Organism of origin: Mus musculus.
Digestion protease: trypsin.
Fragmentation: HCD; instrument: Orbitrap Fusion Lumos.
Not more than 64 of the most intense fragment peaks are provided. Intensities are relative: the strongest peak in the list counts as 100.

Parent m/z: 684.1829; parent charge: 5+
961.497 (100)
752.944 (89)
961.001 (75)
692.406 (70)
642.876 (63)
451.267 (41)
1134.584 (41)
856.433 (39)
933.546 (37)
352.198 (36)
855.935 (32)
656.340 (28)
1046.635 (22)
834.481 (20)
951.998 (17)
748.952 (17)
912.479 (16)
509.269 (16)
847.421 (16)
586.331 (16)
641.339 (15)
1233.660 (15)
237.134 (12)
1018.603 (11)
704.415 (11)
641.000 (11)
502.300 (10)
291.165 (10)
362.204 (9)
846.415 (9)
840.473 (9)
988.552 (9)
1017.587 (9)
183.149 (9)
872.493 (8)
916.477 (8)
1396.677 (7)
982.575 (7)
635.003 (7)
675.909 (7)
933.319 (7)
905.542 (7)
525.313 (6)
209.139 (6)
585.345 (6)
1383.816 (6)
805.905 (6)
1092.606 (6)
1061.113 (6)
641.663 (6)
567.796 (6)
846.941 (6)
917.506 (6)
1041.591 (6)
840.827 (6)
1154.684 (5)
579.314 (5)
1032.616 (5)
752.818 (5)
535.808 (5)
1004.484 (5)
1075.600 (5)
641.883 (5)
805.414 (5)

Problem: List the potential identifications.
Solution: TIHVPAGRPIELVIPITGRPPPTASW(kyn)FFAGSK
P(correct): 0.90

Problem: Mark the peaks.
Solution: 291.165 y3, 362.204 y4, 509.269 y5, 656.340 y6, 846.415 y7, 1004.484 y9, 1396.677 y13, 805.414 y15^2+, 855.935 y16^2+, 912.479 y17^2+, 961.001 y18^2+, 641.000 y18^3+, 352.198 b3, 451.267 b4, 586.331 b11^2+, 642.876 b12^2+, 1383.816 b13, 692.406 b13^2+, 748.952 b14^2+, 847.421 y16-17^2+, 951.998 y18-18^2+, 209.139 HV-28 internal, 237.134 HV internal, 525.313 PITGR internal, 641.339 y18^3+ 13C, 856.433 y16^2+ 13C, 961.497 y18^2+ 13C